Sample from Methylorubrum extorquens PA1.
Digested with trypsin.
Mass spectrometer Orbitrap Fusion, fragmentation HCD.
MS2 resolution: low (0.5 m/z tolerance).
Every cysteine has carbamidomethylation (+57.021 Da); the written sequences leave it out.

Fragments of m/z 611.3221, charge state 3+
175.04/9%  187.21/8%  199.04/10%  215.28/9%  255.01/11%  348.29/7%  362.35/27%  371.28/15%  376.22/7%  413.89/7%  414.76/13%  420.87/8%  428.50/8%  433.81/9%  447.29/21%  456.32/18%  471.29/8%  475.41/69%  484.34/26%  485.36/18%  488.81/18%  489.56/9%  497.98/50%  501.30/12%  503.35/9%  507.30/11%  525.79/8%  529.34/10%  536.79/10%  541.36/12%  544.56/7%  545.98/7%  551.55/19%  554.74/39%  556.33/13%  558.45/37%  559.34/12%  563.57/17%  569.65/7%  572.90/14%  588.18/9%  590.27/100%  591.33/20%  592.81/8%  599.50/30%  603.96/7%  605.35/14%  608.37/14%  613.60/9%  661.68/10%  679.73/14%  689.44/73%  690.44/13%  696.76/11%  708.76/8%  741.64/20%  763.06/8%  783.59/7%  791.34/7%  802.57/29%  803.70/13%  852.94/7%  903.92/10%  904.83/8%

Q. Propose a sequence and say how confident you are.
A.
#1 VRIDKESTTIVDGAGDR (confident, 99%)

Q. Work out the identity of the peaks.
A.
* 475.41 = y5
* 484.34 = b4
* 590.27 = y6
* 591.33 = y6 iso1
* 679.73 = b12++
* 689.44 = y7
* 690.44 = y7 iso1
* 741.64 = b6
* 763.06 = b15-H2O++
* 802.57 = y8
* 803.70 = y8 iso1

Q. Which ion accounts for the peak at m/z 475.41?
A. The peak at m/z 475.41 comes from y5, that is, the last 5 residues (GAGDR), charge 1+.

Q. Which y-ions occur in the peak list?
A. y5, y6, y7 and y8.

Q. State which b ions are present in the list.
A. b4, b6 and b12.

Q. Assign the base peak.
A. The signal at m/z 590.27 is annotated y6: the last 6 residues (DGAGDR), charge 1+.